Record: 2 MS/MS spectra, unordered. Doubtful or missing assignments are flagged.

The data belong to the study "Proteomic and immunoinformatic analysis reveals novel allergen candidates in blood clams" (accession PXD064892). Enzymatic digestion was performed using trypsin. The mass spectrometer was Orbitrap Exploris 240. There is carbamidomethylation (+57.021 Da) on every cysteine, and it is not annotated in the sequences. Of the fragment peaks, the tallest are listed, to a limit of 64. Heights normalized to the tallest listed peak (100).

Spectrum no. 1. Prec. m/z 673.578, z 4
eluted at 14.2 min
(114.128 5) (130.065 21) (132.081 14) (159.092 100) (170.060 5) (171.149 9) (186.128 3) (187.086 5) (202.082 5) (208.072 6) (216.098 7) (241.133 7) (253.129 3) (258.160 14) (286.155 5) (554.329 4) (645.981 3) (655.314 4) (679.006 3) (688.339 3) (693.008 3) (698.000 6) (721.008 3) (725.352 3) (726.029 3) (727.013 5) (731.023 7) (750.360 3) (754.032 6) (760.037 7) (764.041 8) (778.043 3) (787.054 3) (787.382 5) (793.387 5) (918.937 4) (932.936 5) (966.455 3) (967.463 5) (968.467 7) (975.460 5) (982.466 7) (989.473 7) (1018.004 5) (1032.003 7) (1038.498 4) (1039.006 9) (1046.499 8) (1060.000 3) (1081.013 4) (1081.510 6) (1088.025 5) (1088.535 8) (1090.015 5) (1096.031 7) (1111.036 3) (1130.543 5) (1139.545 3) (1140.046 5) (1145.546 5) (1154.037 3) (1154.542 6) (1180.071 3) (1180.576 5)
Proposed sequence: unassigned
Neutral mass: 2690.283 Da

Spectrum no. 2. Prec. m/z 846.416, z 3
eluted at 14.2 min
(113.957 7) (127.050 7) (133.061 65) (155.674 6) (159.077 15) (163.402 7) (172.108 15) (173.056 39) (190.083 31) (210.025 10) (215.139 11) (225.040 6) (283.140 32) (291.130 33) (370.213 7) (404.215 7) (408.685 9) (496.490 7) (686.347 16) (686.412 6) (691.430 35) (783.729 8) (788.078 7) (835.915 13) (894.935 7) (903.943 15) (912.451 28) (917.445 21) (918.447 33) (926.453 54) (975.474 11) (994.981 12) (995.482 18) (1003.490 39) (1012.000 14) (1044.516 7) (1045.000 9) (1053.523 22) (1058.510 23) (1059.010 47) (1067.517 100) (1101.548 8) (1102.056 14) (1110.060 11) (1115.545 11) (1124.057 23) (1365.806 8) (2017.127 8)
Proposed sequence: PPAQHLNGSAAFNGVDDGRLASADR with an M+1 precursor [unlikely]
Neutral mass: 2536.226 Da (M+1 peak)
Interpreted peaks: 994.981 (y20-NH3 2+); 995.482 (y20-NH3 2+ M+1); 1003.490 (y20 2+); 1044.516 (b11); 1045.000 (b21 2+); 1115.545 (b23-NH3 2+); 1124.057 (b23 2+)